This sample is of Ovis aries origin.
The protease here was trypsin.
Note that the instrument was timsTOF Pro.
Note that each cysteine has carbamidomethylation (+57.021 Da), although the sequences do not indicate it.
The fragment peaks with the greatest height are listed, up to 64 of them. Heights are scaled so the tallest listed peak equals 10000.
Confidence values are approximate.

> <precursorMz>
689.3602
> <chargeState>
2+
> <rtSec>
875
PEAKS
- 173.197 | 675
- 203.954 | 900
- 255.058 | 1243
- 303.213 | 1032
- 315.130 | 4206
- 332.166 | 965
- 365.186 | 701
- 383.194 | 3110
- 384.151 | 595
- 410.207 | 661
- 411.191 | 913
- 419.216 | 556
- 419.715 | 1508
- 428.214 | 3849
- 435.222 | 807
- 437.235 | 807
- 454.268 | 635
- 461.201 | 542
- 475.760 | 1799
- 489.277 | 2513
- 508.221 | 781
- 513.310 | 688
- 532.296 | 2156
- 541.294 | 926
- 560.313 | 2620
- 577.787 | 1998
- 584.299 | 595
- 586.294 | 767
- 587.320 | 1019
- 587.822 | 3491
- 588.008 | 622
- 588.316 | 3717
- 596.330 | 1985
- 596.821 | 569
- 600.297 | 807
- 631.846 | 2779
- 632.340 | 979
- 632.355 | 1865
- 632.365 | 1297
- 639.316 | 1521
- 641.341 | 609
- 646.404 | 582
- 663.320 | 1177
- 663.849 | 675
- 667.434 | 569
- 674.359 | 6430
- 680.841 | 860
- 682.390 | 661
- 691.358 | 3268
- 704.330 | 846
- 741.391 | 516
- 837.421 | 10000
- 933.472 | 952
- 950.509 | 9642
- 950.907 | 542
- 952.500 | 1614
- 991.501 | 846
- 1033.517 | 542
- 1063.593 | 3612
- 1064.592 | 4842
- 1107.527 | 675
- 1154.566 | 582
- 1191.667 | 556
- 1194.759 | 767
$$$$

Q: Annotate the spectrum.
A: {"y2": 303.213, "b3": 315.130, "b4-H2O": 410.207, "b4-NH3": 411.191, "y7²⁺": 419.216, "b4": 428.214, "y8²⁺": 475.760, "y4": 489.277, "y9²⁺": 532.296, "b5": 541.294, "y5": 560.313, "y10-H2O²⁺": 587.320, "y10-NH3²⁺": 587.822, "y10²⁺": 596.330, "y11²⁺": 631.846, "y6": 674.359, "p-NH3²⁺": 680.841, "y7": 837.421, "y8-NH3": 933.472, "y8": 950.509, "y9": 1063.593, "y10": 1191.667}

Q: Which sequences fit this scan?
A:
1) DAQILYNAGEKR: almost certain

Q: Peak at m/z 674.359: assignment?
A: m/z 674.359 represents y6, namely the last 6 residues (NAGEKR), charge 1+.

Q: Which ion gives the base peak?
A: The peak at m/z 837.421 belongs to y7, i.e. the last 7 residues (YNAGEKR), charge 1+.

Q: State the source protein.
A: Annexin A3 (ANXA3, A0AC11B6B5), residues 178 to 189.

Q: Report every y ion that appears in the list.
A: y2, y4, y5, y6, y7, y8, y9, y10 and y11.